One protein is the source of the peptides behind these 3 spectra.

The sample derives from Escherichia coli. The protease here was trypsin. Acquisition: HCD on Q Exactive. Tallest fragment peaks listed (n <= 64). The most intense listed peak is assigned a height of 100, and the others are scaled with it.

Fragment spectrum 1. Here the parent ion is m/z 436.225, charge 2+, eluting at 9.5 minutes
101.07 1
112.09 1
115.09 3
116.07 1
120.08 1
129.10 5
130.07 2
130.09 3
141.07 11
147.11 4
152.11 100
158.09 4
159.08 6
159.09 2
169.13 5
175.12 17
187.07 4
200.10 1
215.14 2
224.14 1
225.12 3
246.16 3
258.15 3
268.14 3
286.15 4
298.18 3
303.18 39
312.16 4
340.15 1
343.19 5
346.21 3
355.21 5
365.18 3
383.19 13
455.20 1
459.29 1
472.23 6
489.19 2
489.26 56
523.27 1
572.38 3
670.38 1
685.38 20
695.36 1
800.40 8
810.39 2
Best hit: ADK[Crotonyl]WGAR - 0.99
Peak assignments: 175.12 y1, 246.16 y2, 303.18 y3, 489.26 y4, 685.38 y5, 343.19 y5^2, 800.40 y6, 187.07 b2, 383.19 b3, 158.09 y1-NH3, 286.15 y3-NH3, 472.23 y4-NH3, 365.18 b3-H2O, 159.08 a2, 312.16 internal-DK[Crotonyl], 112.09 immonium R-NH3, 159.09 immonium W

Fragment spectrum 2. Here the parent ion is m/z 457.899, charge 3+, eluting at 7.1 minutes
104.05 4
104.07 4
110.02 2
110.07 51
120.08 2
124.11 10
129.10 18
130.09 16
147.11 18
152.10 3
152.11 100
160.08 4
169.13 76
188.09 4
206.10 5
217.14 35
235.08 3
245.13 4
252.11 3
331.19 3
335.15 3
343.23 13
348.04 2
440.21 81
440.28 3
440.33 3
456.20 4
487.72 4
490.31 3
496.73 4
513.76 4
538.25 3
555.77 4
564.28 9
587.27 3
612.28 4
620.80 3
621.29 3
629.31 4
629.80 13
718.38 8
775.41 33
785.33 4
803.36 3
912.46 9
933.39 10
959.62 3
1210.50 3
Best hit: LMTNHGGGNFK[Crotonyl]K - 0.99
Peak assignments: 147.11 y1, 343.23 y2, 490.31 y3, 331.19 y5^2, 718.38 y6, 775.41 y7, 912.46 y8, 513.76 y9^2, 564.28 y10^2, 629.80 y11^2, 245.13 b2, 129.10 y1-H2O, 130.09 y1-NH3, 555.77 y10-NH3^2, 620.80 y11-H2O^2, 621.29 y11-NH3^2, 217.14 a2, 252.11 internal-HGG, 104.05 immonium M, 110.07 immonium H, 120.08 immonium F

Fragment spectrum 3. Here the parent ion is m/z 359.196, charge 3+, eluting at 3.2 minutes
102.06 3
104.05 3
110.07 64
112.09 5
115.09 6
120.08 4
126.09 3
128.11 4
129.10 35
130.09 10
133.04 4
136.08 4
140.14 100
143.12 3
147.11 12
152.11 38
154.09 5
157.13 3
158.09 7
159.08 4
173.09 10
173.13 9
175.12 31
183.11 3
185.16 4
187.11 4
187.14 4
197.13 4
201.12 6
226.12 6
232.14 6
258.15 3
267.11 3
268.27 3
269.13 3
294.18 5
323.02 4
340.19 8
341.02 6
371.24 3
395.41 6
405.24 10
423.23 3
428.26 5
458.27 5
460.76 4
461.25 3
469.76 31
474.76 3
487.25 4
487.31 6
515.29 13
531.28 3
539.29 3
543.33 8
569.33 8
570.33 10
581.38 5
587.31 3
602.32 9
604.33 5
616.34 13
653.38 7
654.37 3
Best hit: HERPQK[Crotonyl]GR - 0.99
Peak assignments: 175.12 y1, 232.14 y2, 428.26 y3, 653.38 y5, 405.24 y6^2, 469.76 y7^2, 267.11 b2, 158.09 y1-NH3, 539.29 y4-NH3, 460.76 y7-H2O^2, 461.25 y7-NH3^2, 102.06 immonium E, 110.07 immonium H, 112.09 immonium R-NH3

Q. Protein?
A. Histidine--tRNA ligase (hisS, P60908).

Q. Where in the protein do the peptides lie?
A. HERPQKGR (114-121), LMTNHGGGNFKK (360-371), ADKWGAR (376-382).

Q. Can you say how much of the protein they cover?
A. Residue count: 27 covered of 424 total (6%).